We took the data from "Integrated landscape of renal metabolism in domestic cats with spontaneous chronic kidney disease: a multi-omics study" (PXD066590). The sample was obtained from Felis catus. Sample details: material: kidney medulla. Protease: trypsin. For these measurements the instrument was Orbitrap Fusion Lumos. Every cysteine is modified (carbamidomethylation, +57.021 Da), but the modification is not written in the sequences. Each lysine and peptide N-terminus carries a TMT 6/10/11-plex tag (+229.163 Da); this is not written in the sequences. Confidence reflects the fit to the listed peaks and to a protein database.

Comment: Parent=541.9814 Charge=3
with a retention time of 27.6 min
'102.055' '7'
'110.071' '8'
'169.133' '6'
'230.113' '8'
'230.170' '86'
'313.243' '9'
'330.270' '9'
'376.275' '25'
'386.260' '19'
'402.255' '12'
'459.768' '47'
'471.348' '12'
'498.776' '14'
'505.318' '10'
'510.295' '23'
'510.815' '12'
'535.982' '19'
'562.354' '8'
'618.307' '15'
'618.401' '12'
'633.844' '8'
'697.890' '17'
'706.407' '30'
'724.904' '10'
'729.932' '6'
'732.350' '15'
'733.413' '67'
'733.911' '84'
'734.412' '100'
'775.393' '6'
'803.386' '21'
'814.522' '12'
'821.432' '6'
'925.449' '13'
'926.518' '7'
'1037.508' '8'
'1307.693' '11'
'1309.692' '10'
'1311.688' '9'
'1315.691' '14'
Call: KSEDGSWK (near certain)
Modified residues: only the fixed ones
Formula: C64[13C]12H121N14[15N]3O21
Precursor mass error: -0.8 ppm
Share of listed intensity explained: 30%
Backbone bonds with an ion: 5 of 7
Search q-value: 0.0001
Neutral mass: 1622.922 Da
Order not fixed by the main ion series: S2-E3, G5-S6
Peak annotations: [(230.170, "intact tag"), (459.768, "b4²⁺"), (706.407, "y4"), (376.275, "y1"), (535.982, "parent-H2O³⁺"), (402.255, "b3²⁺"), (562.354, "y2"), (1037.508, "y7"), (102.055, "Imm-E"), (821.432, "y5")]